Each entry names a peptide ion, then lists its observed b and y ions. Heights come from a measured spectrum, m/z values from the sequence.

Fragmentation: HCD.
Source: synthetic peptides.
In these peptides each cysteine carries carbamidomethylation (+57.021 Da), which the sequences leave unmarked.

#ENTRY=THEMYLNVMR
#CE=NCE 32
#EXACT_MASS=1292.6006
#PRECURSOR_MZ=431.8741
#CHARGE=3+
idx	Ion m/z	INTENSITY	Ion
1	889.387	4	b7
2	795.418	2	y6
3	775.344	7	b6
4	662.260	41	b5
5	519.271	81	y4
6	499.197	38	b4
7	405.228	32	y3
8	368.156	40	b3
9	306.159	38	y2
10	260.139	2	y4^2
11	239.114	23	b2
12	203.118	100	y3^2
13	175.119	54	y1

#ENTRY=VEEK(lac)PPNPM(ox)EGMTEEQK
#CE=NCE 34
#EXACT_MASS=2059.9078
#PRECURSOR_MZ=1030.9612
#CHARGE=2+
idx	Ion m/z	INTENSITY	Ion
1	1503.645	100	y13
2	1406.593	21	y12
3	1195.497	80	y10
4	752.326	87	y13^2
5	598.252	17	y10^2
6	358.161	30	b3
7	275.171	20	y2
8	229.118	50	b2
9	147.113	34	y1

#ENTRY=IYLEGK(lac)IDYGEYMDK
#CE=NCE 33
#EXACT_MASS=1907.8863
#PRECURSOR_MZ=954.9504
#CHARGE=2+
idx	Ion m/z	INTENSITY	Ion
1	1632.746	13	y13
2	1519.662	19	y12
3	1390.620	35	y11
4	1333.598	8	y10
5	1133.482	39	y9
6	1020.398	47	y8
7	905.371	36	y7
8	776.419	4	b6
9	742.308	32	y6
10	685.286	8	y5
11	576.303	2	b5
12	556.244	34	y4
13	519.281	3	b4
14	393.180	17	y3
15	390.239	12	b3
16	277.155	100	b2
17	262.140	19	y2
18	147.113	11	y1

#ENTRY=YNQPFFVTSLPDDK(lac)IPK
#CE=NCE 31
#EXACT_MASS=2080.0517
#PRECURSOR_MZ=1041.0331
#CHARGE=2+
idx	Ion m/z	INTENSITY	Ion
1	1724.817	1	b14
2	1675.894	26	y14
3	1431.773	25	y12
4	1294.647	1	b11
5	1284.705	40	y11
6	1185.636	93	y10
7	1084.589	44	y9
8	1084.510	3	b9
9	997.556	28	y8
10	919.454	3	b15^2
11	902.480	2	y15^2
12	896.430	25	b7
13	884.472	97	y7
14	838.451	7	y14^2
15	797.362	12	b6
16	787.420	1	y6
17	672.393	15	y5
18	650.293	10	b5
19	593.322	8	y10^2
20	557.366	14	y4
21	503.225	10	b4
22	406.172	47	b3
23	357.250	15	y3
24	278.114	70	b2
25	244.166	100	y2
26	147.113	7	y1

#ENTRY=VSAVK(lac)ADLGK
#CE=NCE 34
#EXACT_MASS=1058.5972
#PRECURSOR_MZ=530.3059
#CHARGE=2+
idx	Ion m/z	INTENSITY	Ion
1	960.536	42	y9
2	873.504	32	y8
3	802.467	24	y7
4	703.398	52	y6
5	503.282	25	y5
6	352.203	8	y6^2
7	317.218	92	y3
8	258.145	17	b3
9	204.134	100	y2
10	187.108	17	b2
11	147.113	82	y1

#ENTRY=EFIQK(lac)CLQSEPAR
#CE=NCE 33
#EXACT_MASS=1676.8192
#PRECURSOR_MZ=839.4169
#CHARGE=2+
idx	Ion m/z	INTENSITY	Ion
1	800.426	50	y7
2	718.377	9	b5
3	716.842	9	b11^2
4	687.342	58	y6
5	559.283	75	y5
6	518.261	8	b4
7	472.251	20	y4
8	390.202	12	b3
9	343.209	100	y3
10	277.118	78	b2
11	246.156	10	y2
12	175.119	48	y1

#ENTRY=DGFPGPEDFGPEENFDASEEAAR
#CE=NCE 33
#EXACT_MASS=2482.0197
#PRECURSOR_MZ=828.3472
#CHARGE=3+
idx	Ion m/z	INTENSITY	Ion
1	1109.486	27	y10
2	995.443	35	y9
3	848.374	100	y8
4	733.348	72	y7
5	700.294	11	b7
6	662.310	45	y6
7	575.278	28	y5
8	446.236	22	y4
9	320.124	13	b3
10	317.193	25	y3
11	175.119	67	y1
12	159.100	6	y3^2

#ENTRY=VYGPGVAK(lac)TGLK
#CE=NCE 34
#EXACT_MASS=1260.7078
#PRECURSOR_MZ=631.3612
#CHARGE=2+
idx	Ion m/z	INTENSITY	Ion
1	1162.647	12	y11
2	1115.609	1	b11
3	999.583	100	y10
4	942.562	38	y9
5	845.509	60	y8
6	788.488	19	y7
7	689.419	88	y6
8	618.382	25	y5
9	581.827	2	y11^2
10	573.303	1	b6
11	500.295	15	y10^2
12	474.235	3	b5
13	471.785	78	y9^2
14	418.266	24	y4
15	417.213	1	b4
16	394.747	1	y7^2
17	345.213	1	y6^2
18	320.160	8	b3
19	317.218	10	y3
20	263.139	20	b2
21	260.197	3	y2
22	147.113	11	y1

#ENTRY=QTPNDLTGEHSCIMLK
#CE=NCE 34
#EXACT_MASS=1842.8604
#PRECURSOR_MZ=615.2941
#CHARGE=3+
idx	Ion m/z	INTENSITY	Ion
1	1403.666	13	y12
2	1288.639	11	y11
3	1175.555	68	y10
4	1074.507	54	y9
5	888.443	47	y7
6	807.884	87	y14^2
7	759.358	66	y13^2
8	751.384	57	y6
9	702.336	37	y12^2
10	664.352	17	y5
11	644.823	27	y11^2
12	588.281	59	y10^2
13	556.236	30	b5
14	537.757	22	y9^2
15	504.321	13	y4
16	444.725	21	y7^2
17	391.237	35	y3
18	260.197	54	y2
19	230.114	44	b2
20	147.113	100	y1